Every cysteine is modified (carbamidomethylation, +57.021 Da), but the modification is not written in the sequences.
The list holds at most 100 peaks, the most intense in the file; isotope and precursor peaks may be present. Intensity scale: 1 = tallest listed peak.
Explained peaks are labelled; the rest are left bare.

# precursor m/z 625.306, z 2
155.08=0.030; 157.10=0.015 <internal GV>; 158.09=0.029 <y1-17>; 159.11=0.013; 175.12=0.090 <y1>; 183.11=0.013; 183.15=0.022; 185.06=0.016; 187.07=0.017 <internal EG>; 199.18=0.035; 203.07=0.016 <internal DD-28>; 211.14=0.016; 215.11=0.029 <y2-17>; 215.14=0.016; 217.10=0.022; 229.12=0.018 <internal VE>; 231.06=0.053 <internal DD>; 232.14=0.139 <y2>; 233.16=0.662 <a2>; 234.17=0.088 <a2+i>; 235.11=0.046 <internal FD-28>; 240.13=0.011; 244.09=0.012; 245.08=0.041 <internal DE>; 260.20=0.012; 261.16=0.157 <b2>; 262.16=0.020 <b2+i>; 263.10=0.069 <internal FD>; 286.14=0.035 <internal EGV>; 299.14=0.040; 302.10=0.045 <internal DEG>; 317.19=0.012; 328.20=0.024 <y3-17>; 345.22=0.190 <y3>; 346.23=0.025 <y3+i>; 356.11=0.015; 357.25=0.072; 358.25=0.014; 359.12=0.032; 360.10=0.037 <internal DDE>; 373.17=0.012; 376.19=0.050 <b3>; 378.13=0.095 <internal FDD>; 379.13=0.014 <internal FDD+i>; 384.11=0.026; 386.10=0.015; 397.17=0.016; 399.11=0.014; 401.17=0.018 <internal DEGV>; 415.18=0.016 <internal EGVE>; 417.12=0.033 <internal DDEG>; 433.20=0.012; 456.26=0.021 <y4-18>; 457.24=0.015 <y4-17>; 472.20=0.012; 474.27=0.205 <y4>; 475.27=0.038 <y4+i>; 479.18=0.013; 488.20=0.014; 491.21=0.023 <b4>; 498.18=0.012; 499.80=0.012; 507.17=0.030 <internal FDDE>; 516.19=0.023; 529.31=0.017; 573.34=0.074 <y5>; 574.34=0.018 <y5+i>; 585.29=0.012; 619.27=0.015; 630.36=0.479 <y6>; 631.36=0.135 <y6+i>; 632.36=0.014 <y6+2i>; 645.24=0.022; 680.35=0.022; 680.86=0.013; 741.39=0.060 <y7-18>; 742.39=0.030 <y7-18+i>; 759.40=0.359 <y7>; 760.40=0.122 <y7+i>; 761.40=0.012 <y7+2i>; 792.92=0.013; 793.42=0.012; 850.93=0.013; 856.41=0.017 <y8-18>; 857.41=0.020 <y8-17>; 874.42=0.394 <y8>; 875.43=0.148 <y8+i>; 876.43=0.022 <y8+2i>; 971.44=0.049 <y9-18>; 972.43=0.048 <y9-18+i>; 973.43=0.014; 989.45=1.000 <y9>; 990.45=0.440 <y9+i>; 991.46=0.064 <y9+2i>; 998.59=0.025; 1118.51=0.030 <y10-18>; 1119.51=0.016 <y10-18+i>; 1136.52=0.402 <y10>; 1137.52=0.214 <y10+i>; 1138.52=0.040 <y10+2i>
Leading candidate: IFDDEGVEIGR
Estimated confidence: 0.99
Elemental formula: C54H84N14O20; Calculated monoisotopic mass: 1248.5986 Da; Matched intensity: 90%; Backbone bonds with an ion: 10 of 10; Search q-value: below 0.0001; Protein match: Cytochrome c1 (petC, Q5LX54); Protein positions: 193-203; Organism: Ruegeria pomeroyi; Precursor neutral mass: 1248.597 Da

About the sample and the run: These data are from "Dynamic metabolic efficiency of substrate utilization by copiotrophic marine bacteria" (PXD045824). The study covers Alteromonas macleodii and Ruegeria pomeroyi DSS-3. Conditions of this sample: strain: DSS-3; material: cells; medium: acetate. Protein cleavage by trypsin. The peptides were measured on Orbitrap Fusion.